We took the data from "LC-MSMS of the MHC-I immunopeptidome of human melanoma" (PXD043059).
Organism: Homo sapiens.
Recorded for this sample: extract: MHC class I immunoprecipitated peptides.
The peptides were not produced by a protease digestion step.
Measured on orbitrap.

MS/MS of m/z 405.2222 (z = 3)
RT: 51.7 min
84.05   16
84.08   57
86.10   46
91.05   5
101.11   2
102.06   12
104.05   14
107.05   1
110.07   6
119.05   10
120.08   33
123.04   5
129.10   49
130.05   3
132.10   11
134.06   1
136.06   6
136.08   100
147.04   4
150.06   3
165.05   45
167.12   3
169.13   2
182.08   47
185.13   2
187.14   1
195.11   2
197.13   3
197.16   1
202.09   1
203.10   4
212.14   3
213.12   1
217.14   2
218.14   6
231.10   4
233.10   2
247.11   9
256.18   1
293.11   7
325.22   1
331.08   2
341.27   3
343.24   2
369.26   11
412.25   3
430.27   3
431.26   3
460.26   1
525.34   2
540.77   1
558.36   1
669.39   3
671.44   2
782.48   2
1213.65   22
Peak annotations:
mz,ion
84.05,imm E-H2O
84.08,imm K-NH3
86.10,imm L/I
101.11,a1
102.06,imm E
104.05,imm M
136.08,imm Y
182.08,y1
212.14,b2-H2O
213.12,b2-NH3
293.11,y2-H2O
325.22,b3-H2O
343.24,b3
412.25,b4-H2O
430.27,b4
460.26,internal SKLM
558.36,b5
671.44,b6
1213.65,parent
Call: KTISKLMTEY - 99%
PTMs: none | Precursor error: +1.9 ppm | Matched intensity: 58% | Bond coverage: 5 of 9 | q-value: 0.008 | From protein: Brefeldin A-inhibited guanine nucleotide-exchange protein 3 (ARFGEF3, Q5TH69) | Position in protein: 2020-2029 | Observed mass: 1212.645 Da